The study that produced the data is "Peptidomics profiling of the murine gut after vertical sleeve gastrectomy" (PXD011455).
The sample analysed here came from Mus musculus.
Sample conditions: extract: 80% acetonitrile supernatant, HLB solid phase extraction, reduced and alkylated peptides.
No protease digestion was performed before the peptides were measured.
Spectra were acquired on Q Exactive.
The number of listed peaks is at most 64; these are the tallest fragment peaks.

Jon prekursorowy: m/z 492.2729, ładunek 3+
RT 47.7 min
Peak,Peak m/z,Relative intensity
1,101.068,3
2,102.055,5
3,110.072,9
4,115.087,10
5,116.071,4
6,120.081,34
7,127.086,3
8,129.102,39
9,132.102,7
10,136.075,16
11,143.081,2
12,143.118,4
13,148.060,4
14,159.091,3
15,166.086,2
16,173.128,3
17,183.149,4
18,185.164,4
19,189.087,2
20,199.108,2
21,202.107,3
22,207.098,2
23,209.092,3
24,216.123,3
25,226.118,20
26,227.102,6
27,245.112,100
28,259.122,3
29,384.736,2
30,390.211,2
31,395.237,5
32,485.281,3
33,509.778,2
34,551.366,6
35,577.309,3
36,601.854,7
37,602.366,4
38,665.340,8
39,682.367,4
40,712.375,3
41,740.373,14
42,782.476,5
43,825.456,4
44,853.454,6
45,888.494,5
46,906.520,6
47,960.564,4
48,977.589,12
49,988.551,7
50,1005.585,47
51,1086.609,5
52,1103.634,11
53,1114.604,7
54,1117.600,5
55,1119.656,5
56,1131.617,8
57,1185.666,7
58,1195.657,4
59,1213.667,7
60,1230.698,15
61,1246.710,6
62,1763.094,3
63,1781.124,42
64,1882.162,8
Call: KNFFQKLVPQPE
Assignment confidence: very strong, 99%
Could also be: none close
Elemental formula: C70H107N17O18
Mass error: -0.8 ppm
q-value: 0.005
Protein's organism: Mus musculus
Precursor neutral mass: 1473.797 Da
Fragment annotation:
immonium E 102.055
immonium F 120.081
y1 148.060
b2-17 226.118
y2-18 227.102
y2 245.112
b3 390.211
b5 665.340
y6 682.367
b7-18 888.494
b7 906.520
a8 977.589
b8-17 988.551
b8 1005.585
b10-17 1213.667
b10 1230.698